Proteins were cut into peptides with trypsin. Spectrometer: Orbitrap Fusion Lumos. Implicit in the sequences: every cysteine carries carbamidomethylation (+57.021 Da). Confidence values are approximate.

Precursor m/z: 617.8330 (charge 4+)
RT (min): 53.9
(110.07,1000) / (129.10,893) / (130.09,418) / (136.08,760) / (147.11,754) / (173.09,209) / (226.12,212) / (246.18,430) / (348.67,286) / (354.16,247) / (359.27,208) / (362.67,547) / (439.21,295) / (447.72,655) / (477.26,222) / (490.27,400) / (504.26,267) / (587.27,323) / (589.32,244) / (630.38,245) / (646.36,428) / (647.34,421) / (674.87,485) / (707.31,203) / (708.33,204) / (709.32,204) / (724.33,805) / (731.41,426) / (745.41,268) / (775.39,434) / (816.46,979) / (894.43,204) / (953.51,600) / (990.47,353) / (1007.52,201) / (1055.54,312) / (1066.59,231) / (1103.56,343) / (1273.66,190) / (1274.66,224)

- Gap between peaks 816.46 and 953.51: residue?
  The difference is 137.05, which corresponds to histidine (H), residue mass 137.06.

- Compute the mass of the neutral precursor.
  2467.303 Da; that is (m/z − 1.00728) times 4.

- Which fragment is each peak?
  - 110.07: Imm-H
- 129.10: y1-H2O
- 130.09: y1-NH3
- 147.11: y1
- 226.12: internal PQ
- 246.18: y2
- 354.16: b6-NH3^2+
- 359.27: y3
- 362.67: b6^2+
- 439.21: b8-NH3^2+
- 447.72: b8^2+
- 477.26: y9^2+
- 504.26: b9^2+
- 587.27: b5
- 589.32: b11^2+
- 630.38: y6
- 646.36: y12^2+
- 674.87: y13^2+
- 724.33: b6
- 731.41: y14^2+
- 745.41: y7
- 816.46: y8
- 894.43: b8
- 953.51: y9
- 1007.52: b9
- 1055.54: b20^2+
- 1066.59: y10

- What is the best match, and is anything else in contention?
  KAEEEHLGILGPQLHADVGDIVK - very strong, 99%